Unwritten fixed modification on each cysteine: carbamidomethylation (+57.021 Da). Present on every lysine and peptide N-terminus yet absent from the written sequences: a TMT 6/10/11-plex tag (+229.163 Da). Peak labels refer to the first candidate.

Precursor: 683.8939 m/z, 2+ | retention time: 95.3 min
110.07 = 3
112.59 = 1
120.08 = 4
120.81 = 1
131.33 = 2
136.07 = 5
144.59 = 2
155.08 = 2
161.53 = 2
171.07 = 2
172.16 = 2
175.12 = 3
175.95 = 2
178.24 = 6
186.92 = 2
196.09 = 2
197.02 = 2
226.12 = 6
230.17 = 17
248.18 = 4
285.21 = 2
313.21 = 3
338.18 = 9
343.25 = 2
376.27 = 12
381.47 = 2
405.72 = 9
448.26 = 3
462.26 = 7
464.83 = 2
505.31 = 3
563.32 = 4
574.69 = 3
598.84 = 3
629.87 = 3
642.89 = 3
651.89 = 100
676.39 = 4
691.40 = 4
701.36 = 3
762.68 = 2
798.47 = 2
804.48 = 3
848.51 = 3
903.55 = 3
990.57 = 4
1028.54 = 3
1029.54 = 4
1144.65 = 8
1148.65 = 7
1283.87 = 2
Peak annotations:
  376.27 y1 +K
  505.31 y2 +E
  691.40 y3 +W
  804.48 y4 +I
  903.55 y5 +V
  990.57 y6 +S
  676.39 b4
  798.47 b5-CH4SO
  651.89 precursor-CH4SO++
  230.17 tag ion
Candidates, best first:
#1 M[+15.9949]SVIWEK, 0.90
PTMs: oxidation on M1 | Monoisotopic mass: 1365.7732 Da | Error: +0.0 ppm | Explained intensity: 52% | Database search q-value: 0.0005 | From protein: Amidohydrolase-related domain-containing protein (DPYS, A0ABI7YJM2) | Location: 372-378 | Species: Felis catus | Residues whose order the peaks leave open: none

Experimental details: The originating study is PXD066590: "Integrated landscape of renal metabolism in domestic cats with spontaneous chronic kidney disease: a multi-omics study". The sample was taken from Felis catus. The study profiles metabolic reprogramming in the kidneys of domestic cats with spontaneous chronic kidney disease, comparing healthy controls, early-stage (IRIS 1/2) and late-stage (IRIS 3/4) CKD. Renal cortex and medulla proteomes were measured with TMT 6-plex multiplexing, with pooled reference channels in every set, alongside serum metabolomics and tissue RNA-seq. Proteins were subjected to digestion with trypsin. Acquired on Orbitrap Fusion Lumos.